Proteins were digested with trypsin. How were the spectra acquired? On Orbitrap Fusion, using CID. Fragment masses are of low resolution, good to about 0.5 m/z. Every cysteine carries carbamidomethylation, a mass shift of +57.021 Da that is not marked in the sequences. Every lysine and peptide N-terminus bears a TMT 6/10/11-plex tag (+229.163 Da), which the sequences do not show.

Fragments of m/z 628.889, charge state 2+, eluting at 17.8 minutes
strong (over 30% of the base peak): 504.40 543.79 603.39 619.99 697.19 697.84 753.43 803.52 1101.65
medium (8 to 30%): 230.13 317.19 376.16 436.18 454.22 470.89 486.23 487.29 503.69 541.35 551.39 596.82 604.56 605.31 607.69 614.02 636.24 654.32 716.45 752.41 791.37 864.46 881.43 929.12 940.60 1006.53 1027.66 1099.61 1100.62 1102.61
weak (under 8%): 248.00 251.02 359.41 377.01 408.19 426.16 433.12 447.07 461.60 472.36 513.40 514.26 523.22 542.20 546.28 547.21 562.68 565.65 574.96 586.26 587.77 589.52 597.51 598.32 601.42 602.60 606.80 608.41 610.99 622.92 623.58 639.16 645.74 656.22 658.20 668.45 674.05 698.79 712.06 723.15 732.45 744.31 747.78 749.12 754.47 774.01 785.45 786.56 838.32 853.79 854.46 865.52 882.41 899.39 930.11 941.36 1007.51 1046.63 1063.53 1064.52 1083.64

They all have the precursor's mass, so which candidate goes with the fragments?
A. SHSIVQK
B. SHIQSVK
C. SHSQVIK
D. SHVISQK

Candidate A, SHSIVQK. Matched b and y ions stand at 13 for A, 8 for B, 9 for C and 10 for D.

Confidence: 99%
Matched peaks: b1 317.19, y1 376.16, y1+i 377.01, a2 426.16, b2-H2O 436.18, b2 454.22, y6²⁺ 470.89, y2-H2O 486.23, y2-NH3 487.29, y2 504.40, b3-H2O 523.22, b3 541.35, b3+i 542.20, y3 603.39, y3+i 604.56, precursor-H2O²⁺ 619.99, b4 654.32, y4 716.45, b5 753.43, b5+i 754.47, y5-H2O 785.45, y5 803.52, b6-NH3 864.46, b6-NH3+i 865.52, b6 881.43, b6+i 882.41, y6 940.60